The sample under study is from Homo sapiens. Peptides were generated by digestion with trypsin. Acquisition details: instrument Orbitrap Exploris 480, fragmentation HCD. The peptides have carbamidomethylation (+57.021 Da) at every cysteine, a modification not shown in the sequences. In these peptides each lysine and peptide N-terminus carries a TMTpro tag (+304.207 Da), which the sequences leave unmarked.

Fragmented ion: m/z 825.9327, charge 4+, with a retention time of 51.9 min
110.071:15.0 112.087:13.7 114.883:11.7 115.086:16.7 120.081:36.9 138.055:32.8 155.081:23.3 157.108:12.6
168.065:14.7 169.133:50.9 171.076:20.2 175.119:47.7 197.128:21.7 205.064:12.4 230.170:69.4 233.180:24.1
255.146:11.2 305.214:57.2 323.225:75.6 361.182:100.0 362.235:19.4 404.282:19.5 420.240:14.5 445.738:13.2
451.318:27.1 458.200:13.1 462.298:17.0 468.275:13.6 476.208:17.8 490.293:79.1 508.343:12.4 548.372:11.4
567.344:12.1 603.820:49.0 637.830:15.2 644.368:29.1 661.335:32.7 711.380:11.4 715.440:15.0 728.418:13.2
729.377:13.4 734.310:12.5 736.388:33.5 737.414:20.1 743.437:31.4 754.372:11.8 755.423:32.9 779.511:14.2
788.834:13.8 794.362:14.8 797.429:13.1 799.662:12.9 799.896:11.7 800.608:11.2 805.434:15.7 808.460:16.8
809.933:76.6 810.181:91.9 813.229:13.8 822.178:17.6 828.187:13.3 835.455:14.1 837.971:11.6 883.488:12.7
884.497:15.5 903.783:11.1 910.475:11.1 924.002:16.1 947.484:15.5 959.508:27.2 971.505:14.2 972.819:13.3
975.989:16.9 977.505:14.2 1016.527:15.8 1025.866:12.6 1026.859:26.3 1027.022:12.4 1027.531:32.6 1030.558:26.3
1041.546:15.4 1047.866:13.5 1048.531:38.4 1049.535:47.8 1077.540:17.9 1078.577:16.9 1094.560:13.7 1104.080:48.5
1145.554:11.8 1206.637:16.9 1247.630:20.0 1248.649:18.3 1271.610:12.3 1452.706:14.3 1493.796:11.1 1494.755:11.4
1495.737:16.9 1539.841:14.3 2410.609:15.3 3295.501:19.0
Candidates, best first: none found
Neutral mass: 3299.702 Da